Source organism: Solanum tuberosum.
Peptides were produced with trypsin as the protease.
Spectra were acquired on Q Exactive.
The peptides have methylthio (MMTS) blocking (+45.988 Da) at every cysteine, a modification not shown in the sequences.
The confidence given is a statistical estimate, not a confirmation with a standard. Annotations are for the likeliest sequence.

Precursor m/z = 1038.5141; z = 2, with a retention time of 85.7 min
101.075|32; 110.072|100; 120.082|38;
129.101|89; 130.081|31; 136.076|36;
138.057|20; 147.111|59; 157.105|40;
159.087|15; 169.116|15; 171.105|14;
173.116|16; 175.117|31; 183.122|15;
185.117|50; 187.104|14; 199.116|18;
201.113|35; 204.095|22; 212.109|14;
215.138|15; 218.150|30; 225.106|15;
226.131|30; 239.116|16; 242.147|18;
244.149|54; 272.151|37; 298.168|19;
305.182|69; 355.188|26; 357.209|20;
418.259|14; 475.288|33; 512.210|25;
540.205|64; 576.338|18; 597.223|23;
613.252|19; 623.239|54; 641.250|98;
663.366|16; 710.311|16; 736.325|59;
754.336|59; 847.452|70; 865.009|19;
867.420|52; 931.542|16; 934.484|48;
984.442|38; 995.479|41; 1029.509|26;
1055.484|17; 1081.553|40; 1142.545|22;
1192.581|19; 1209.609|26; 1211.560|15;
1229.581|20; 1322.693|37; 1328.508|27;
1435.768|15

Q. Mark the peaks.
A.
147.111: y1+ +K
218.150: y2+ +A
305.182: y3+ +S
475.288: y5+ +GI
576.338: y6+ +T
663.366: y7+ +S
847.452: y9+ +PS
934.484: y10+ +S
1081.553: y11+ +F
1209.609: y12+ +Q
1322.693: y13+ +L
1435.768: y14+ +I
540.205: b5+
641.250: b6+ +T
754.336: b7+ +I
867.420: b8+ +L
995.479: b9+ +Q
1142.545: b10+ +F
1229.581: b11+ +S
129.101: y1-H2O+
1192.581: y12-NH3+
623.239: b6-H2O+
736.325: b7-H2O+
1211.560: b11-H2O+
512.210: a5+
1029.509: precursor-H2O++
215.138: internal-TI
239.116: internal-HT
110.072: imm H
120.082: imm F

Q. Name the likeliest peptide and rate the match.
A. (ac)-ASSDHTILQFSPSSTGISAK - 0.99

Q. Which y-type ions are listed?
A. y1, y2, y3, y5, y6, y7, y9, y10, y11, y12, y13 and y14.